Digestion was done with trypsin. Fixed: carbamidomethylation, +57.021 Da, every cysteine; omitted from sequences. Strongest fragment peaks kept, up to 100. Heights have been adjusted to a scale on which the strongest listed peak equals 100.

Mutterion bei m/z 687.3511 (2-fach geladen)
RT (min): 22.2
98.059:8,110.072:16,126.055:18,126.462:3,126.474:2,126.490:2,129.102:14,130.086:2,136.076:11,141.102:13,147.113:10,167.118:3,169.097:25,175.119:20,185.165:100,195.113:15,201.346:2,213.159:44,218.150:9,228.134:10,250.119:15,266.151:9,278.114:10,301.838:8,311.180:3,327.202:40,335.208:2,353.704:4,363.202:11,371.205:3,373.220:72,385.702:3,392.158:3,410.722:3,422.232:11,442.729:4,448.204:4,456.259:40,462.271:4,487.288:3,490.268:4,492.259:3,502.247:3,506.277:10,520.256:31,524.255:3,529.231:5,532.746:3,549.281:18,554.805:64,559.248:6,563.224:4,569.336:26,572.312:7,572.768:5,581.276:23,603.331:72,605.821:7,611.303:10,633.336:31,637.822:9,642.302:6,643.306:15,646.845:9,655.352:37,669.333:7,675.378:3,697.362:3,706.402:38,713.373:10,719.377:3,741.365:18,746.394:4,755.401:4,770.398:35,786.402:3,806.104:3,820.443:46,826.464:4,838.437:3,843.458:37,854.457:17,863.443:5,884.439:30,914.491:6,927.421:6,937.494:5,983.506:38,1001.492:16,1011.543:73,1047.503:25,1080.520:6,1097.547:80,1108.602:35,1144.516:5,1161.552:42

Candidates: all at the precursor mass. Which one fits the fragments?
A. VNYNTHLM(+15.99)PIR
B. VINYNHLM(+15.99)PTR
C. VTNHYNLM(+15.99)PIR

Candidate B. Matches (b and y ions) = 2 for A, 19 for B and 2 for C.

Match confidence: 0.99
Ions assigned: 175.12 y1+, 373.22 y3+, 520.26 y4+, 633.34 y5+, 770.40 y6+, 385.70 y6++, 884.44 y7+, 442.73 y7++, 1047.50 y8+, 524.26 y8++, 1161.55 y9+, 581.28 y9++, 637.82 y10++, 213.16 b2+, 327.20 b3+, 490.27 b4+, 741.37 b6+, 854.46 b7+, 1001.49 b8+, 456.26 y4-CH4SO+, 502.25 y4-H2O+, 569.34 y5-CH4SO+, 706.40 y6-CH4SO+, 353.70 y6-CH4SO++, 820.44 y7-CH4SO+, 410.72 y7-CH4SO++, 983.51 y8-CH4SO+, 492.26 y8-CH4SO++, 1097.55 y9-CH4SO+, 1144.52 y9-NH3+, 549.28 y9-CH4SO++, 572.77 y9-NH3++, 605.82 y10-CH4SO++, 937.49 b8-CH4SO+, 1080.52 b9-H2O+, 185.17 a2+, 462.27 a4+, 713.37 a6+, 655.35 precursor-CH4SO++, 392.16 internal NYN, 110.07 imm. H, 136.08 imm. Y